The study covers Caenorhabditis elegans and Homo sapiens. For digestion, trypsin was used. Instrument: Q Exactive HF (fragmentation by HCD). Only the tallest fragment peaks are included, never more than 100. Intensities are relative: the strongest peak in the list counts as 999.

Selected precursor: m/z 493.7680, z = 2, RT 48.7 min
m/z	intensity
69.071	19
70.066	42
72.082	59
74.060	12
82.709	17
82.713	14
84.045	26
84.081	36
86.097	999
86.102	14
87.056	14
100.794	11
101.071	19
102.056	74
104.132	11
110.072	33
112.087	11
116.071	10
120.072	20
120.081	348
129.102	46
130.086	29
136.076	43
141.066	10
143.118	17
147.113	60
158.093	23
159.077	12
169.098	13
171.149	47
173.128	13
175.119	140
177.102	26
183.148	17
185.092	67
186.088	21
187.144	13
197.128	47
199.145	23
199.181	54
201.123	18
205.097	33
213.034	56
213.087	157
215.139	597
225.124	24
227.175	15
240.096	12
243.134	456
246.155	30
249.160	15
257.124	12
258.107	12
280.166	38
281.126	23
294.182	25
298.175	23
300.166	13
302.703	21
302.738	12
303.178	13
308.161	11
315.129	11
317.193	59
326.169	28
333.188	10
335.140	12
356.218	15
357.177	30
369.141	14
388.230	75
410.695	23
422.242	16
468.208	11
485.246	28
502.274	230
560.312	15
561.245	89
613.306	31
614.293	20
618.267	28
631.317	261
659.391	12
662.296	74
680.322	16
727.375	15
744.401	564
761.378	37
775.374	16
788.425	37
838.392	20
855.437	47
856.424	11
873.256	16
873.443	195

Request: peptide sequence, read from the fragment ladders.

The precursor at m/z 493.7680 with charge 2+ has a neutral mass of 985.521 Da.

y series | from C-terminus | start H2O + H+ (19.018):
y1 175.119: +156.101 = R
y2 246.155: +71.036 = A
y3 317.193: +71.038 = A
y4 388.230: +71.037 = A
y5 502.274: +114.044 = N
y6 631.317: +129.043 = E
y7 744.401: +113.084 = L/I
y8 873.443: +129.042 = E
Intact peptide (MH+) less the final y ion: 113.09 = L/I

b series (read from the N-terminus; start 1.007, a proton):
b2 243.134: +242.127 = a gap (could be E + L/I, or K + N, in either order)
b3 356.218: +113.084 = L/I

The matched peptide reads IELENAAAR and has a calculated mass of 985.519 Da. Caveat: nothing in these steps tells L from I.

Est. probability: 99%
What each peak is: 175.119 -> y1, 246.155 -> y2, 317.193 -> y3, 388.230 -> y4, 502.274 -> y5, 631.317 -> y6, 744.401 -> y7, 873.443 -> y8, 243.134 -> b2, 356.218 -> b3, 158.093 -> y1-NH3, 300.166 -> y3-NH3, 613.306 -> y6-H2O, 614.293 -> y6-NH3, 727.375 -> y7-NH3, 855.437 -> y8-H2O, 856.424 -> y8-NH3, 225.124 -> b2-H2O, 215.139 -> a2, 186.088 -> int(NA), 257.124 -> int(NAA), 315.129 -> int(ENA), 357.177 -> int(LEN), 84.045 -> imm(E-H2O), 86.097 -> imm(L/I), 87.056 -> imm(N), 102.056 -> imm(E), 112.087 -> imm(R-NH3)